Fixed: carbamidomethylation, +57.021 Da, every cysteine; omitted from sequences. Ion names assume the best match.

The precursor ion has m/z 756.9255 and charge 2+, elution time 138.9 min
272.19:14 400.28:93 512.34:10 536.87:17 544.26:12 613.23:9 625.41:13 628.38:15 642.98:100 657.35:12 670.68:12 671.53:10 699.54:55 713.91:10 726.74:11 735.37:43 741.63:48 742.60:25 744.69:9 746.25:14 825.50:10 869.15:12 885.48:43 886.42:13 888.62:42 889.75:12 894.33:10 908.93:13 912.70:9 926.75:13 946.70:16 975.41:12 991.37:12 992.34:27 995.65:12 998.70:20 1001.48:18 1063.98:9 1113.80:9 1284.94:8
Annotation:
- y3 +PRK, 400.28
- y5 +ID, 628.38
- y6 +I, 741.63
- y7 +F, 888.62
- y9 2+ +AL, 536.87
- y11 2+ +PD, 642.98
- y12 2+ +L, 699.54
- b5, 512.34
- b6 +L, 625.41
- b8 +FI, 885.48
- b9 +I, 998.70
- y6 iso1, 742.60
- b8 iso1, 886.42
- y7 iso1, 889.75
Sequences that fit:
1. DLPDALFIIDPRK, probability 99%
Modifications: none; Elemental formula: C70H113N17O20; Error: +1.1 ppm; Bond coverage: 9 of 12; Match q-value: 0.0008; From protein: Small ribosomal subunit protein uS2 (rpsB, P21464); Location: 156-168; Organism: Bacillus subtilis

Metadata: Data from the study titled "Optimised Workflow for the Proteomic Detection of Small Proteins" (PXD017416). The biological material was derived from Bacillus subtilis subsp. subtilis str. 168. Sample conditions: strain: 168 trp+; material: cells; extract: Lys-C digest; method: LTQ Orbitrap Elite, CID. Ion dissociation was performed by CID. Fragment m/z values are accurate only to about 0.5.